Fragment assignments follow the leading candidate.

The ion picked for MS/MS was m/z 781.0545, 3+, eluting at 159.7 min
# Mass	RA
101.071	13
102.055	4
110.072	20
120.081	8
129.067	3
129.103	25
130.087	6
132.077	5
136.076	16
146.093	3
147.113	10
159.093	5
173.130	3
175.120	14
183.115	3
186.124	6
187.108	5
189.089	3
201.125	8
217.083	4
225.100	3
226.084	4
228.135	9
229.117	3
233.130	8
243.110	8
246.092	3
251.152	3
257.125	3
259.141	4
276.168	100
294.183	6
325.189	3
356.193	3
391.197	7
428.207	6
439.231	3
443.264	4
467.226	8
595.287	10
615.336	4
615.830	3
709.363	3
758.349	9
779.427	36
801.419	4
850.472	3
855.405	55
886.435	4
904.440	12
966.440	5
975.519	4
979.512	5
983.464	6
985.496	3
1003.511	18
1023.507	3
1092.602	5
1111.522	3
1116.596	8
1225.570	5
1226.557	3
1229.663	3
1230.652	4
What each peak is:
y1+	175.120
y2+	276.168
y3+	391.197
y5+	595.287
y6+	758.349
y7+	855.405
y7++	428.207
y8+	983.464
y9+	1111.522
y10+	1225.570
b2+	186.124
b5+	443.264
b10+	904.440
b11+	1003.511
b12+	1116.596
b13++	615.830
y2-NH3+	259.141
y8-NH3+	966.440
b10-H2O+	886.435
b11-H2O+	985.496
a11+	975.519
int TV-CO	173.130
int TV-H2O	183.115
int VS	187.108
int ST	189.089
int TV	201.125
int ES	217.083
int LN	228.135
int NQ	243.110
int QQ	257.125
int LNQ	356.193
imm. Q	101.071
imm. E	102.055
imm. F	120.081
imm. Y	136.076
Candidate peptides:
#1 GKGTVSTESGVLNQQPYGFN(deam)TR | 0.99
Modified residues: deamidation on N20 | Molecular formula: C100H157N29O36 | Error: +3.0 ppm | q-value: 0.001 | Residues the ladder does not order: G1-K2, G3-V5, S6-G10, G18-F19

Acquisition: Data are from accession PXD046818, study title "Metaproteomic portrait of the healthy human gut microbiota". Re-analysis of ten public label-free fecal metaproteomics datasets from healthy adults across several countries, aiming to define core and variable gut microbial functions and taxon contributions to metabolic pathways. Results are rank-based or averaged across datasets because preparation and analytical methods differ. The sample: organism: human gut metagenome; material: feces; clinical group: healthy. Enzyme used for proteolysis: trypsin. Precursors were fragmented using HCD; instrument: orbitrap.